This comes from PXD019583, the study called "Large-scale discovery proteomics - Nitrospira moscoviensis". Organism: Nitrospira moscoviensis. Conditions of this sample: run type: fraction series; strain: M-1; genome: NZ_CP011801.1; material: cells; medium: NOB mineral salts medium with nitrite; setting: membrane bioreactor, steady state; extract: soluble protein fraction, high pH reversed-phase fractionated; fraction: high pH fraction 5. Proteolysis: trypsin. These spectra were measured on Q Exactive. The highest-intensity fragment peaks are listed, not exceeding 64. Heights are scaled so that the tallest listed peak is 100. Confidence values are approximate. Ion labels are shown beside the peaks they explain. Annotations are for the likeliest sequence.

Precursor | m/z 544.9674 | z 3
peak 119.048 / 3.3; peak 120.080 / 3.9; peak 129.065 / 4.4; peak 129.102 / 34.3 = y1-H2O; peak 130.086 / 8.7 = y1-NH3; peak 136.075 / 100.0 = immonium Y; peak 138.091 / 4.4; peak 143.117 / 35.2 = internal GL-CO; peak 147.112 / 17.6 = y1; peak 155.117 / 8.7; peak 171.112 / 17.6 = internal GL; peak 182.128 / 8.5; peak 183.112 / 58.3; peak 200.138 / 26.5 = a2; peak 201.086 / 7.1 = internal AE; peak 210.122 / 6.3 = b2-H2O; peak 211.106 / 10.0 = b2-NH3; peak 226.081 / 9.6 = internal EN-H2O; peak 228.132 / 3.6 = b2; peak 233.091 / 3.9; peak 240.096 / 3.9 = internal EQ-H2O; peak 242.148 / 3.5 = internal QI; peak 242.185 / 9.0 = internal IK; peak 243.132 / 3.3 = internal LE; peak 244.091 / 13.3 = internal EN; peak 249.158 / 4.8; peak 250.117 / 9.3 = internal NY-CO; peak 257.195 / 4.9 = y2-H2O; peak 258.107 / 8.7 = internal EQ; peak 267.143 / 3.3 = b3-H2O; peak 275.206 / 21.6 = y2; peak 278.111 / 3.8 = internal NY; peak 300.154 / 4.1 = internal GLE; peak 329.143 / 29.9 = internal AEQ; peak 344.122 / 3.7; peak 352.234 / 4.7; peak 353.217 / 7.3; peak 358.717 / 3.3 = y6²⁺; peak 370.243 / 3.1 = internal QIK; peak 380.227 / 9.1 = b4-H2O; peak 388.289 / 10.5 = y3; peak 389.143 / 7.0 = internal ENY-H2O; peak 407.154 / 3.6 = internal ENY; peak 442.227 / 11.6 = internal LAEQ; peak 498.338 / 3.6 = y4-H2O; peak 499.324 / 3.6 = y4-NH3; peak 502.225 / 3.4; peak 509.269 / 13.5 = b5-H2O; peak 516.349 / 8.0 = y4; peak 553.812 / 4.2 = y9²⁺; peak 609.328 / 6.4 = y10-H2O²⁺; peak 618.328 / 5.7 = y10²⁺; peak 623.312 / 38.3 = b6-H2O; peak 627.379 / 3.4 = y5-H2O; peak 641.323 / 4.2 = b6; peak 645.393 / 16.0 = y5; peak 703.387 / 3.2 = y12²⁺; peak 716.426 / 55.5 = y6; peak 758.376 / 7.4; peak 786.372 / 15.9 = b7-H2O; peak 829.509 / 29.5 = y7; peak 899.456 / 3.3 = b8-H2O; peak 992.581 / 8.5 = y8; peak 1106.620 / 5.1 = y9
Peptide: QVGLENYLAEQIKK (prob. 0.99)
Molecular formula: C73H121N19O23
Calculated monoisotopic mass: 1631.8883 Da
Precursor error: -4.8 ppm
Bonds covered: 11 of 13
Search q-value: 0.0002
Protein match: Bacterioferritin (bfrB, A0A0K2G8K8)
Order not shown by the fragments: Q1-V2, G3-L4